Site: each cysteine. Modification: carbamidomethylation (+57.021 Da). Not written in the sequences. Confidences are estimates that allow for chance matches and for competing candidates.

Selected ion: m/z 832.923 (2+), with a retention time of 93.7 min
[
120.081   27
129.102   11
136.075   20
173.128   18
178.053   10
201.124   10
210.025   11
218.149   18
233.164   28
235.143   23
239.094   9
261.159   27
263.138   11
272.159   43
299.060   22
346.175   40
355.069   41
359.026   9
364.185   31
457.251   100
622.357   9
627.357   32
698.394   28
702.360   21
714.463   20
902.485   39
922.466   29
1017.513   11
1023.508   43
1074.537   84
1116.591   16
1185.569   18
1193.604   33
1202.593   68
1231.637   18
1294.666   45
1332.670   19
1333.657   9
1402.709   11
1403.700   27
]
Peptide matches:
1. VYTVQGDGFAGLPGQR (firm, 99%)
Elemental formula: C74H113N21O23; Matched intensity: 52%; Cleavages seen: 9 of 15; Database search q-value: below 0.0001; Protein match: Ribosomal protein uL3 glutamine methyltransferase (prmB, Q9I347); Position in protein: 178-193; Residues the ladder does not order: V1-Y2, G8-F9, G11-L12, P13-R16
Labelled peaks:
y4	457.251
y11	1074.537
y12	1202.593
b3-H2O	346.175
y9	902.485
y6	627.357
b3	364.185
y7	698.394
imm. F	120.081
a2	235.143
imm. Y	136.075
y12-NH3	1185.569
internal TV-CO	173.128
y14	1402.709
b2	263.138
y10	1017.513
internal TV	201.124

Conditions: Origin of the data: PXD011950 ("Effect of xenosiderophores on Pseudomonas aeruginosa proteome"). Sample origin: Pseudomonas aeruginosa PAO1. Proteins were proteolysed with trypsin. The instrument was Q Exactive.